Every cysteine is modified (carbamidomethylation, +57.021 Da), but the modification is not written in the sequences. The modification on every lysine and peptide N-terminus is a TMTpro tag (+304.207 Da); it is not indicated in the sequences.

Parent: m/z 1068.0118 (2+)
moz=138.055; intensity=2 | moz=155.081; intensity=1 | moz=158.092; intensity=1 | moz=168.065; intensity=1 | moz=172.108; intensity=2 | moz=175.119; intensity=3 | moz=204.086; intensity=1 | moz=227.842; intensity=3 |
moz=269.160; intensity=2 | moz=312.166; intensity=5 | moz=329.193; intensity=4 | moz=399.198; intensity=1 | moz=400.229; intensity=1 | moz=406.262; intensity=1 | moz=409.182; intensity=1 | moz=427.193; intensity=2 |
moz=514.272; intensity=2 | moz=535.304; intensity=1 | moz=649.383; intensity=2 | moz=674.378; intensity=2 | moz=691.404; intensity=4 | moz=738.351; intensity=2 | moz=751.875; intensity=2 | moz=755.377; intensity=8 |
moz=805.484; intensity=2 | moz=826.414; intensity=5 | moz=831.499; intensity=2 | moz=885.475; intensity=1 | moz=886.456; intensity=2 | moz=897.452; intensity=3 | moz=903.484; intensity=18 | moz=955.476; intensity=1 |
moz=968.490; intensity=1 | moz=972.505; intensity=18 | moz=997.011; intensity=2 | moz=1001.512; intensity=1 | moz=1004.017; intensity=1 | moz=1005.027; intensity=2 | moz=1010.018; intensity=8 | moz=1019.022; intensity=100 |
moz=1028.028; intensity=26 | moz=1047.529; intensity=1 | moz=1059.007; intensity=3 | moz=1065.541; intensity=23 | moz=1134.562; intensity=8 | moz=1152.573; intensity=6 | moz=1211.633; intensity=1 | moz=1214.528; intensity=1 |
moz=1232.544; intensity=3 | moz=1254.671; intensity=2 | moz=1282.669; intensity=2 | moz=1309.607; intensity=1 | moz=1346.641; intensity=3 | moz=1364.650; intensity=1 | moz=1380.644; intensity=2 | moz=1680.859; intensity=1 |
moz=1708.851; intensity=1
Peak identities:
mz,ion
175.119,y1
329.193,y3
400.229,y4
514.272,y6
755.377,y9
826.414,y10
897.452,y11
968.490,y12
1065.541,y13
1232.544,y14
406.262,b1
535.304,b2
691.404,b3
903.484,b5
1309.607,b9
1380.644,b10
158.092,y1-NH3
312.166,y3-NH3
738.351,y9-NH3
1047.529,y13-H2O
1134.562,y14-H3PO4
1214.528,y14-H2O
1346.641,y16-H3PO4
751.875,y17-H3PO4++
674.378,b3-NH3
885.475,b5-H2O
886.456,b5-NH3
972.505,b6-H3PO4
1211.633,b9-H3PO4
1282.669,b10-H3PO4
1708.851,b16-H3PO4
1019.022,precursor-H3PO4++
1059.007,precursor-H2O++
155.081,int(PG)
427.193,int(PGSGGA)
Match: TERPDS(+79.97)PAAAPGSGGAPGR
Probability: 99%
Molecular formula: C79[13C]7H141N26[15N]2O33P
Precursor mass error: -1.8 ppm
Intensity explained: 77%
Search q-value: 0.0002

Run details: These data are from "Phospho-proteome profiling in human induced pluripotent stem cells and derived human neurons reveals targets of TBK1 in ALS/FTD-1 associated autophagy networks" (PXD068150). Sampled organism(s): Homo sapiens. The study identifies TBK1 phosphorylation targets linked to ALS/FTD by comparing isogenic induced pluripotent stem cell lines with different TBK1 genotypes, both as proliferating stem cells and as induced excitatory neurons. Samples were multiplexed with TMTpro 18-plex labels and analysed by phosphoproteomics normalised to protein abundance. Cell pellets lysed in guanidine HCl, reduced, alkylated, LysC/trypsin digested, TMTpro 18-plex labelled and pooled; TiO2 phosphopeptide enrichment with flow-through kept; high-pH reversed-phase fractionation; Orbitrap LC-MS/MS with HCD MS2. Sample details: method: TMTpro 18-plex, Orbitrap HCD MS2. Digestion: trypsin. Fragmentation was done with HCD.